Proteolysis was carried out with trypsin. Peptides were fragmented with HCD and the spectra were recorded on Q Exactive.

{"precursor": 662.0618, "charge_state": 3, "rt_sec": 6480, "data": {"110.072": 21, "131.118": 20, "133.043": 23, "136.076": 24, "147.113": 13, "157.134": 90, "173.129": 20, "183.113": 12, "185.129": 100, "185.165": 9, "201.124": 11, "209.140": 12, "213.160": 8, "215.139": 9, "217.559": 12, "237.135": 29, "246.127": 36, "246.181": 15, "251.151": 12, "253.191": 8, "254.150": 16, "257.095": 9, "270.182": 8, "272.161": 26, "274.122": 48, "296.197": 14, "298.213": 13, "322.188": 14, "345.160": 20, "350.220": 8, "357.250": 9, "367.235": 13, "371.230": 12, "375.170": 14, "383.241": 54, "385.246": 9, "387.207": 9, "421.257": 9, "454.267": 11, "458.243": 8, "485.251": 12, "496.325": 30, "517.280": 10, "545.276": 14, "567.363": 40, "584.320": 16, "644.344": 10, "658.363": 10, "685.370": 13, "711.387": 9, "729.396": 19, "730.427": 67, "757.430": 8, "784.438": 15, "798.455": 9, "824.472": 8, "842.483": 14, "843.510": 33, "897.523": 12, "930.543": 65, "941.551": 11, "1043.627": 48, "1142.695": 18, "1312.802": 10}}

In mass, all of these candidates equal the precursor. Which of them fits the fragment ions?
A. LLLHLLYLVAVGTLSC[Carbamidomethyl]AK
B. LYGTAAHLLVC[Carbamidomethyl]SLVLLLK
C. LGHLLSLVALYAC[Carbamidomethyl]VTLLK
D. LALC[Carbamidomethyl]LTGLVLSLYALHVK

D, LALC[Carbamidomethyl]LTGLVLSLYALHVK. How many b and y ions match? 1 for A, 1 for B, 2 for C and 17 for D.

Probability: 0.99
Interpreted peaks:
| m/z | ion |
|---|---|
| 147.11 | y1 |
| 246.18 | y2 |
| 383.24 | y3 |
| 496.33 | y4 |
| 567.36 | y5 |
| 730.43 | y6 |
| 843.51 | y7 |
| 930.54 | y8 |
| 1043.63 | y9 |
| 1142.70 | y10 |
| 1312.80 | y12 |
| 185.13 | b2 |
| 298.21 | b3 |
| 458.24 | b4 |
| 729.40 | b7 |
| 842.48 | b8 |
| 941.55 | b9 |
| 711.39 | b7-H2O |
| 824.47 | b8-H2O |
| 157.13 | a2 |
| 173.13 | int LS-CO |
| 183.11 | int LS-H2O |
| 185.17 | int LV-CO |
| 201.12 | int LS |
| 209.14 | int HV-CO |
| 213.16 | int LV |
| 215.14 | int LT |
| 237.14 | int HV |
| 246.13 | int LC[Carbamidomethyl]-CO |
| 251.15 | int LH |
| 254.15 | int LTG-H2O |
| 270.18 | int GLV |
| 272.16 | int LTG |
| 274.12 | int LC[Carbamidomethyl] |
| 322.19 | int ALH |
| 345.16 | int ALC[Carbamidomethyl] |
| 350.22 | int LHV |
| 371.23 | int TGLV |
| 375.17 | int C[Carbamidomethyl]LT |
| 385.25 | int LTGL |
| 387.21 | int LC[Carbamidomethyl]L |
| 421.26 | int ALHV |
| 485.25 | int YALH |
| 110.07 | immonium H |
| 133.04 | immonium C(cam) |
| 136.08 | immonium Y |